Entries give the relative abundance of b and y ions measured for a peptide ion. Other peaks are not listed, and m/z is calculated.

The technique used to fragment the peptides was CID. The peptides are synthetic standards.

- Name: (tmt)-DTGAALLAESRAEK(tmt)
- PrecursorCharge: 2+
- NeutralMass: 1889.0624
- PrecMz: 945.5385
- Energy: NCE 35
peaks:
1545.880; 8.0 "y(13)"
1514.801; 6.0 "b(13)"
1444.832; 3.0 "y(12)"
1387.811; 3.0 "y(11)"
1316.774; 5.0 "y(10)"
1314.721; 2.0 "b(11)"
1245.736; 6.0 "y(9)"
1158.620; 1.0 "b(10)"
1132.652; 11.0 "y(8)"
1071.588; 13.0 "b(9)"
1019.568; 11.0 "y(7)"
871.509; 16.0 "b(7)"
819.489; 24.0 "y(5)"
773.444; 100.0 "y(13) 2+"
758.425; 20.0 "b(6)"
757.904; 13.0 "b(13) 2+"
732.457; 2.0 "y(4)"
722.920; 3.0 "y(12) 2+"
694.409; 1.0 "y(11) 2+"
693.383; 2.0 "b(12) 2+"
658.890; 3.0 "y(10) 2+"
657.864; 2.0 "b(11) 2+"
645.341; 14.0 "b(5)"
623.372; 1.0 "y(9) 2+"
576.355; 5.0 "y(3)"
574.303; 7.0 "b(4)"
505.318; 3.0 "y(2)"
503.266; 3.0 "b(3)"
446.245; 3.0 "b(2)"
376.276; 9.0 "y(1)"
345.197; 6.0 "b(1)"

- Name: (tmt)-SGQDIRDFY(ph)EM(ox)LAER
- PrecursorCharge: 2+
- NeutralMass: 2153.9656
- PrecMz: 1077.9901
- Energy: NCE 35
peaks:
1980.861; 5.0 "b(14)"
1838.778; 2.0 "y(14)"
1781.756; 3.0 "y(13)"
1780.781; 3.0 "b(12)"
1667.697; 3.0 "b(11)"
1653.698; 3.0 "y(12)"
1538.671; 46.0 "y(11)"
1520.662; 23.0 "b(10)"
1425.587; 5.0 "y(10)"
1391.619; 2.0 "b(9)"
1269.486; 10.0 "y(9)"
1154.459; 33.0 "y(8)"
1148.590; 7.0 "b(8)"
1007.390; 44.0 "y(7)"
1001.521; 63.0 "b(7)"
990.934; 15.0 "b(14) 2+"
926.413; 11.0 "b(13) 2+"
891.382; 5.0 "y(13) 2+"
890.894; 8.0 "b(12) 2+"
886.494; 24.0 "b(6)"
834.352; 7.0 "b(11) 2+"
827.353; 5.0 "y(12) 2+"
769.839; 6.0 "y(11) 2+"
764.361; 2.0 "y(6)"
760.835; 3.0 "b(10) 2+"
730.393; 10.0 "b(5)"
713.297; 1.0 "y(10) 2+"
696.313; 5.0 "b(9) 2+"
635.318; 11.0 "y(5)"
617.309; 100.0 "b(4)"
574.799; 2.0 "b(8) 2+"
504.199; 2.0 "y(7) 2+"
502.282; 9.0 "b(3)"
501.264; 3.0 "b(7) 2+"
488.283; 5.0 "y(4)"
375.199; 5.0 "y(3)"
374.224; 5.0 "b(2)"
317.202; 2.0 "b(1)"

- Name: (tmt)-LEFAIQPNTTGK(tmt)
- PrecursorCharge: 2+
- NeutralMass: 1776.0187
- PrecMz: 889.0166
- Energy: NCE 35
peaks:
1434.779; 4.0 "y(11)"
1305.736; 7.0 "y(10)"
1158.668; 7.0 "y(9)"
1087.631; 12.0 "y(8)"
974.547; 100.0 "y(7)"
846.488; 1.0 "y(6)"
803.486; 65.0 "b(5)"
690.402; 54.0 "b(4)"
619.365; 16.0 "b(3)"
472.297; 13.0 "b(2)"
343.254; 4.0 "b(1)"

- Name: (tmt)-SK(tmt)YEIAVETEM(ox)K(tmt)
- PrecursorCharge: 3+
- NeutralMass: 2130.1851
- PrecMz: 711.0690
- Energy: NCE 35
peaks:
1052.550; 1.0 "y(7)"
981.512; 2.0 "y(6)"
882.444; 4.0 "y(5)"
878.466; 2.0 "b(11) 2+"
804.948; 9.0 "b(10) 2+"
753.401; 4.0 "y(4)"
740.427; 5.0 "b(9) 2+"
689.903; 100.0 "b(8) 2+"
652.354; 3.0 "y(3)"
625.381; 16.0 "b(7) 2+"
575.847; 18.0 "b(6) 2+"
540.329; 4.0 "b(5) 2+"
526.778; 1.0 "y(7) 2+"
523.311; 3.0 "y(2)"
483.787; 8.0 "b(4) 2+"
376.276; 3.0 "y(1)"

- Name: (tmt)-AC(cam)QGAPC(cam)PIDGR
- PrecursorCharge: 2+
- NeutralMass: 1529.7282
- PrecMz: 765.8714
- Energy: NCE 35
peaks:
1356.624; 5.0 "b(11)"
1299.602; 100.0 "b(10)"
1230.535; 14.0 "y(11)"
1184.575; 10.0 "b(9)"
1071.491; 2.0 "b(8)"
1070.505; 5.0 "y(10)"
974.439; 27.0 "b(7)"
942.446; 17.0 "y(9)"
885.425; 8.0 "y(8)"
814.408; 44.0 "b(6)"
717.355; 76.0 "b(5)"
646.318; 21.0 "b(4)"
589.297; 12.0 "b(3)"
557.304; 12.0 "y(5)"
461.238; 8.0 "b(2)"
347.167; 4.0 "y(3)"
301.207; 8.0 "b(1)"
232.140; 33.0 "y(2)"

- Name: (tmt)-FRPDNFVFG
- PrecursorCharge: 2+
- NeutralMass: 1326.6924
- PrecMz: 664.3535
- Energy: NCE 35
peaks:
1105.599; 14.0 "b(7)"
1006.531; 6.0 "b(6)"
951.468; 2.0 "y(8)"
859.462; 2.0 "b(5)"
745.419; 11.0 "b(4)"
630.393; 3.0 "b(3)"
626.837; 100.0 "b(8) 2+"
583.287; 2.0 "y(5)"
553.303; 43.0 "b(7) 2+"
533.340; 4.0 "b(2)"
503.769; 20.0 "b(6) 2+"
476.238; 1.0 "y(8) 2+"
430.235; 9.0 "b(5) 2+"
377.239; 90.0 "b(1)"
373.213; 40.0 "b(4) 2+"
223.108; 5.0 "y(2)"

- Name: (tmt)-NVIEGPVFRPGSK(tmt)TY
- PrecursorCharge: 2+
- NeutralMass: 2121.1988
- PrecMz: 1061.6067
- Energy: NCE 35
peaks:
1779.000; 7.0 "y(14)"
1679.932; 28.0 "y(13)"
1566.848; 30.0 "y(12)"
1482.827; 2.0 "b(12)"
1437.805; 96.0 "y(11)"
1395.795; 3.0 "b(11)"
1380.784; 24.0 "y(10)"
1283.731; 4.0 "y(9)"
1241.720; 30.0 "b(9)"
1184.662; 14.0 "y(8)"
1085.619; 9.0 "b(8)"
1037.594; 12.0 "y(7)"
971.070; 32.0 "b(14) 2+"
938.551; 19.0 "b(7)"
920.546; 16.0 "b(13) 2+"
890.004; 7.0 "y(14) 2+"
881.493; 64.0 "y(6)"
840.470; 7.0 "y(13) 2+"
839.482; 3.0 "b(6)"
784.440; 5.0 "y(5)"
783.927; 6.0 "y(12) 2+"
742.430; 18.0 "b(5)"
727.419; 5.0 "y(4)"
719.406; 100.0 "y(11) 2+"
698.401; 2.0 "b(11) 2+"
690.896; 6.0 "y(10) 2+"
685.408; 70.0 "b(4)"
669.890; 4.0 "b(10) 2+"
640.387; 5.0 "y(3)"
621.364; 2.0 "b(9) 2+"
556.366; 34.0 "b(3)"
443.282; 37.0 "b(2)"
344.213; 21.0 "b(1)"

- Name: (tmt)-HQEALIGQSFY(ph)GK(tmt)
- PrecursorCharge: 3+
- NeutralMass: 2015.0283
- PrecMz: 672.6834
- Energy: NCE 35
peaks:
1208.591; 1.0 "y(8)"
1193.648; 7.0 "b(9)"
1106.616; 30.0 "b(8)"
1095.507; 14.0 "y(7)"
1038.486; 2.0 "y(6)"
978.557; 20.0 "b(7)"
921.536; 100.0 "b(6)"
910.427; 61.0 "y(5)"
825.411; 6.0 "y(12) 2+"
823.395; 66.0 "y(4)"
820.887; 16.0 "b(12) 2+"
808.451; 46.0 "b(5)"
792.376; 64.0 "b(11) 2+"
761.381; 4.0 "y(11) 2+"
696.860; 8.0 "y(10) 2+"
695.367; 12.0 "b(4)"
676.327; 13.0 "y(3)"
661.341; 54.0 "y(9) 2+"
624.330; 21.0 "b(3)"
604.799; 38.0 "y(8) 2+"
597.327; 49.0 "b(9) 2+"
553.811; 51.0 "b(8) 2+"
548.257; 59.0 "y(7) 2+"
519.747; 17.0 "y(6) 2+"
495.288; 4.0 "b(2)"
489.782; 21.0 "b(7) 2+"
461.271; 35.0 "b(6) 2+"
455.717; 73.0 "y(5) 2+"
433.297; 57.0 "y(2)"
412.201; 42.0 "y(4) 2+"
404.729; 45.0 "b(5) 2+"
376.276; 34.0 "y(1)"
367.229; 8.0 "b(1)"
348.187; 34.0 "b(4) 2+"
312.669; 4.0 "b(3) 2+"
248.147; 6.0 "b(2) 2+"

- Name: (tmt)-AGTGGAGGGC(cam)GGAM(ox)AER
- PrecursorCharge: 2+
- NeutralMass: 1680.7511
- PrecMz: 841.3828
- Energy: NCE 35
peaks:
1507.647; 68.6 "b(16)"
1381.558; 54.3 "y(16)"
1378.604; 11.4 "b(15)"
1324.537; 22.9 "y(15)"
1307.567; 28.6 "b(14)"
1223.489; 42.8 "y(14)"
1166.468; 28.6 "y(13)"
1160.532; 82.9 "b(13)"
1109.446; 22.9 "y(12)"
1089.495; 25.7 "b(12)"
1038.409; 60.0 "y(11)"
1032.473; 11.4 "b(11)"
981.388; 17.1 "y(10)"
975.452; 77.1 "b(10)"
924.366; 20.0 "y(9)"
867.345; 2.9 "y(8)"
815.421; 45.7 "b(9)"
758.399; 77.1 "b(8)"
707.314; 20.0 "y(7)"
701.378; 34.3 "b(7)"
691.283; 14.3 "y(16) 2+"
662.772; 8.6 "y(15) 2+"
650.293; 8.6 "y(6)"
644.357; 100.0 "b(6)"
612.248; 5.7 "y(14) 2+"
593.271; 2.9 "y(5)"
573.319; 37.1 "b(5)"
522.234; 2.9 "y(4)"
516.298; 31.4 "b(4)"
459.276; 40.0 "b(3)"
375.199; 17.1 "y(3)"
358.229; 31.4 "b(2)"
304.162; 2.9 "y(2)"
301.207; 34.3 "b(1)"

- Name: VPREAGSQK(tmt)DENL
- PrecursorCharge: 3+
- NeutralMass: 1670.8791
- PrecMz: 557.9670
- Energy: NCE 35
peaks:
847.472; 4.4 "y(5)"
825.421; 1.1 "b(8)"
786.913; 6.7 "y(12) 2+"
770.899; 46.7 "b(12) 2+"
738.386; 6.7 "y(11) 2+"
713.878; 100.0 "b(11) 2+"
697.363; 4.4 "b(7)"
649.357; 28.9 "b(10) 2+"
610.331; 3.3 "b(6)"
591.843; 38.9 "b(9) 2+"
531.785; 5.6 "y(7) 2+"
490.214; 3.3 "y(4)"
488.269; 2.2 "y(6) 2+"
482.272; 6.7 "b(4)"
413.214; 4.4 "b(8) 2+"
375.187; 2.2 "y(3)"
353.230; 1.1 "b(3)"
246.145; 6.7 "y(2)"

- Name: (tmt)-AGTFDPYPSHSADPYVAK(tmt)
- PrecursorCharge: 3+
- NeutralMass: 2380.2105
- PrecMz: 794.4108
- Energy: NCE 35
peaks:
1303.684; 1.0 "y(10)"
1216.652; 1.0 "y(9)"
1165.573; 4.0 "b(9)"
1079.593; 9.0 "y(8)"
1003.478; 3.0 "b(17) 2+"
992.561; 7.0 "y(7)"
981.488; 23.0 "b(7)"
967.960; 6.0 "b(16) 2+"
921.524; 10.0 "y(6)"
918.426; 2.0 "b(15) 2+"
836.894; 5.0 "b(14) 2+"
830.930; 65.0 "y(13) 2+"
818.425; 1.0 "b(6)"
806.497; 61.0 "y(5)"
730.854; 3.0 "b(12) 2+"
721.372; 100.0 "b(5)"
709.445; 2.0 "y(4)"
700.872; 20.0 "y(11) 2+"
695.335; 5.0 "b(11) 2+"
652.346; 4.0 "y(10) 2+"
651.819; 4.0 "b(10) 2+"
608.830; 4.0 "y(9) 2+"
606.345; 2.0 "b(4)"
546.381; 4.0 "y(3)"
447.313; 7.0 "y(2)"
376.276; 4.0 "y(1)"

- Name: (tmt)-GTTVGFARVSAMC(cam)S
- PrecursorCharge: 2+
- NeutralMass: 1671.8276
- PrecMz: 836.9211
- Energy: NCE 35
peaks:
1407.762; 6.8 "b(12)"
1386.650; 8.1 "y(13)"
1285.603; 20.3 "y(12)"
1276.721; 8.1 "b(11)"
1205.684; 2.7 "b(10)"
1184.555; 27.0 "y(11)"
1118.652; 6.8 "b(9)"
1085.487; 71.6 "y(10)"
1028.465; 10.8 "y(9)"
1019.584; 5.4 "b(8)"
881.397; 20.3 "y(8)"
863.482; 18.9 "b(7)"
810.360; 10.8 "y(7)"
792.445; 45.9 "b(6)"
784.400; 100.0 "b(13) 2+"
704.384; 50.0 "b(12) 2+"
693.829; 1.4 "y(13) 2+"
654.259; 2.7 "y(6)"
645.377; 25.7 "b(5)"
643.305; 1.4 "y(12) 2+"
638.864; 18.9 "b(11) 2+"
603.346; 23.0 "b(10) 2+"
588.355; 35.1 "b(4)"
559.830; 21.6 "b(9) 2+"
555.190; 4.1 "y(5)"
510.295; 25.7 "b(8) 2+"
489.287; 27.0 "b(3)"
468.158; 1.4 "y(4)"
405.683; 1.4 "y(7) 2+"
397.121; 2.7 "y(3)"
388.239; 13.5 "b(2)"
287.192; 4.1 "b(1)"
266.081; 6.8 "y(2)"

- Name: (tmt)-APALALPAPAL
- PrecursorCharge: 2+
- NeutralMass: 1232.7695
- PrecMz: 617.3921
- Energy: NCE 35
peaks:
934.592; 68.0 "b(8)"
933.577; 4.0 "y(10)"
766.502; 100.0 "b(6)"
765.487; 7.0 "y(8)"
653.418; 10.0 "b(5)"
652.403; 2.0 "y(7)"
582.381; 4.0 "b(4)"
581.366; 9.0 "y(6)"
469.297; 16.0 "b(3)"
468.282; 90.0 "y(5)"
301.207; 5.0 "b(1)"
300.192; 42.0 "y(3)"

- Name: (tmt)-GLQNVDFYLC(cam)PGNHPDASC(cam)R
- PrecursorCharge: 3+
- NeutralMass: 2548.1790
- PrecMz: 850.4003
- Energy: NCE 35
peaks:
1707.836; 3.0 "b(13)"
1546.653; 9.0 "y(13)"
1439.719; 34.3 "b(10)"
1383.589; 6.0 "y(12)"
1279.688; 32.8 "b(9)"
1270.505; 20.9 "y(11)"
1188.041; 4.5 "b(19) 2+"
1166.604; 28.4 "b(8)"
1110.474; 91.1 "y(10)"
1108.026; 3.0 "b(18) 2+"
1075.463; 1.5 "y(18) 2+"
1064.510; 3.0 "b(17) 2+"
1028.991; 70.2 "b(16) 2+"
1013.422; 14.9 "y(9)"
1011.433; 3.0 "y(17) 2+"
1003.541; 56.7 "b(7)"
971.478; 13.4 "b(15) 2+"
956.400; 6.0 "y(8)"
954.412; 1.5 "y(16) 2+"
922.951; 47.8 "b(14) 2+"
856.473; 49.2 "b(6)"
842.357; 40.3 "y(7)"
773.830; 4.5 "y(13) 2+"
741.446; 14.9 "b(5)"
705.298; 100.0 "y(6)"
692.298; 9.0 "y(12) 2+"
642.377; 20.9 "b(4)"
635.756; 13.4 "y(11) 2+"
608.246; 6.0 "y(5)"
555.741; 49.2 "y(10) 2+"
528.334; 9.0 "b(3)"
507.215; 7.5 "y(9) 2+"
493.219; 46.3 "y(4)"
478.704; 1.5 "y(8) 2+"
422.182; 7.5 "y(3)"
400.276; 6.0 "b(2)"
287.192; 1.5 "b(1)"